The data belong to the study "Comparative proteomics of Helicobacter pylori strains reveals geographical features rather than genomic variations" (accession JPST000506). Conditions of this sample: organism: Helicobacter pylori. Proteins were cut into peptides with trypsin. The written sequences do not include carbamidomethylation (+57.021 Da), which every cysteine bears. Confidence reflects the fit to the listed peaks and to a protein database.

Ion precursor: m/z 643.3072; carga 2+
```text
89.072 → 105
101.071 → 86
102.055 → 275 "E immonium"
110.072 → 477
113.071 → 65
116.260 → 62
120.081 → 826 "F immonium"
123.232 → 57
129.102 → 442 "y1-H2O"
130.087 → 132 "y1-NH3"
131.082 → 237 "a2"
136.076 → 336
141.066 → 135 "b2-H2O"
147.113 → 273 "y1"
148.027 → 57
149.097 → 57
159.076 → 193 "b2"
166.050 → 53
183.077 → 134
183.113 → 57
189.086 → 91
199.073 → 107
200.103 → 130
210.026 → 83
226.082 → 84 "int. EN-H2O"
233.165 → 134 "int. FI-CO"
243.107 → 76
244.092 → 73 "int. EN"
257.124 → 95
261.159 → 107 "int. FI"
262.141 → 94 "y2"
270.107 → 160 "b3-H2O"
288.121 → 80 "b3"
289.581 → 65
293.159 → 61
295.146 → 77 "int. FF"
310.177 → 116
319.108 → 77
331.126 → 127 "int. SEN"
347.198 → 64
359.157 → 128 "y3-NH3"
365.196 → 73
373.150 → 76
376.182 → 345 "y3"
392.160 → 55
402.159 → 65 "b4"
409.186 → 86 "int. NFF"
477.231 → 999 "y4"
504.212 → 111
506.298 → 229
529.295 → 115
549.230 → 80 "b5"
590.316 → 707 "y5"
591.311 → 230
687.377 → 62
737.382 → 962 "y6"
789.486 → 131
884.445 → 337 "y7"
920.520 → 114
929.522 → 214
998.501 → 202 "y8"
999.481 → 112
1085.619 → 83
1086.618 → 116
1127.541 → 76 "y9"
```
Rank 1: ASENFFITNDK
Estimated confidence: very high
PTMs: none
Formula: C57H84N14O20
Calculated monoisotopic mass: 1284.5986 Da
Share of listed intensity explained: 64%
Cleavages seen: 9 of 10
Protein match: Aspartate ammonia-lyase (aspA, P56149)
Location: 26-36
Taxon: Helicobacter pylori
Measured neutral mass: 1284.600 Da
Order not shown by the fragments: A1-S2